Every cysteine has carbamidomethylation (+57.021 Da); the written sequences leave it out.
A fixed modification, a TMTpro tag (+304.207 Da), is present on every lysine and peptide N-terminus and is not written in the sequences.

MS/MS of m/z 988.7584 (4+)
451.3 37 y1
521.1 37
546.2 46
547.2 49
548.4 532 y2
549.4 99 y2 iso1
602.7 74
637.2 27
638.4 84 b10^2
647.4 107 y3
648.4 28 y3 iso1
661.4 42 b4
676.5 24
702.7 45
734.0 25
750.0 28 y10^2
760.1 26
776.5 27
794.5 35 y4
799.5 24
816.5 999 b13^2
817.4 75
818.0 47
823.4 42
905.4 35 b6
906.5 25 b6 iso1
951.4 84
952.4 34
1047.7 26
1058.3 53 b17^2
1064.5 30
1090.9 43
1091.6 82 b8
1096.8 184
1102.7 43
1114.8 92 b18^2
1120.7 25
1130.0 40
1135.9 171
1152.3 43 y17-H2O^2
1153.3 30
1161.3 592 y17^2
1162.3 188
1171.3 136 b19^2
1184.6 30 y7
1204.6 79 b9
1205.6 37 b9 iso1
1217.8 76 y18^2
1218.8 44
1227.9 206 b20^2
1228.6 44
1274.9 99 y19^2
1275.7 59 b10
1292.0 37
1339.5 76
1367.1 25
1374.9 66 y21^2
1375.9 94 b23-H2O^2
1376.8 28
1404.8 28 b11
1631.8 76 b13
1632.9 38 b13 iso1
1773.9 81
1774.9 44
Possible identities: {"GEAVDEGEIAENLPEQEILIQSVCETM[Oxidation]VPK": "99%"}
Matched intensity: 68% | Backbone bonds with an ion: 17 of 29 | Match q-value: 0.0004 | Observed mass: 3951.004 Da | Residues whose order the peaks leave open: G1-V4, D5-E6, G7-E8, P14-E17, Q21-V23, C24-T26

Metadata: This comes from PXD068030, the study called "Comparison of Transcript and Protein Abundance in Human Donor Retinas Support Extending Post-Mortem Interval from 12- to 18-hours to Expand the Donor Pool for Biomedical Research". Source species: Homo sapiens. The protease here was trypsin. The mass spectrometer used was Orbitrap Eclipse, with CID as the fragmentation method. The fragment scans are low resolution (about ±0.5 m/z).